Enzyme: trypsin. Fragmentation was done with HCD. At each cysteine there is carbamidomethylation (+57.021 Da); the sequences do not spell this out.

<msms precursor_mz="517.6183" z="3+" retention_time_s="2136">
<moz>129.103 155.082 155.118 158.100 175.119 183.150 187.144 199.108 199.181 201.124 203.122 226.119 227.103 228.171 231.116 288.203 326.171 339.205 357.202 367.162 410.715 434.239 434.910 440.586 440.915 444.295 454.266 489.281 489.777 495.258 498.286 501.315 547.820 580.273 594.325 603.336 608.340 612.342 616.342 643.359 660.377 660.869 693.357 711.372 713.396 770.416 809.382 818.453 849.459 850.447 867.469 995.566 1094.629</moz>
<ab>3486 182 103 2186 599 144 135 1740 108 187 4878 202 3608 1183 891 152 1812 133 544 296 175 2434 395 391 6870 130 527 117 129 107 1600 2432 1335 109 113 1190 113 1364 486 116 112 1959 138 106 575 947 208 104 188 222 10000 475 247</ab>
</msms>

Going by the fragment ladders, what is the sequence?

Precursor m/z 517.6183 at 3+ works out to 1549.833 Da neutral mass.

From a start of water plus a proton (19.018), the y ions read from the C-terminal end:
y1 175.119: +156.101 = R
y2 288.203: +113.084 = L/I
y 444.295: +156.092 = possibly R, or G + V
y 501.315: +57.020 = G
y 616.342: +115.027 = D
y 713.396: +97.054 = P
y 770.416: +57.020 = G
y 867.469: +97.053 = P
y 995.566: +128.097 = K
y 1094.629: +99.063 = V
From: last y ion; to: whole peptide (MH+); difference: 456.21 = a gap that this step does not resolve

From these steps alone: [456.21]VKPGPDG[156.092]LR. Leu and Ile weigh the same, so both are written L.

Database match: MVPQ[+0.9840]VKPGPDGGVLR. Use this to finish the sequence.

456.21: MVPQ[+0.9840], 456.204 by calculation
156.092: GV, 156.090 by calculation
The whole peptide comes to 1549.829 Da, against 1549.833 measured.

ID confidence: confident, 99%
Peak labels: 175.12 -> y1; 288.20 -> y2; 444.30 -> y4; 501.32 -> y5; 616.34 -> y6; 713.40 -> y7; 357.20 -> y7++; 770.42 -> y8; 867.47 -> y9; 434.24 -> y9++; 995.57 -> y10; 498.29 -> y10++; 1094.63 -> y11; 547.82 -> y11++; 612.34 -> y12++; 660.87 -> y13++; 440.92 -> y13+++; 231.12 -> b2; 849.46 -> y9-H2O; 850.45 -> y9-NH3; 489.28 -> y10-H2O++; 489.78 -> y10-NH3++; 603.34 -> y12-H2O++; 203.12 -> a2; 155.08 -> PG internal; 199.11 -> PQ[+0.9840]-CO internal; 227.10 -> PQ[+0.9840] internal; 228.17 -> VK internal; 326.17 -> VPQ[+0.9840] internal; 367.16 -> PGPD internal; 454.27 -> PQ[+0.9840]VK internal; 608.34 -> PQ[+0.9840]VKPG internal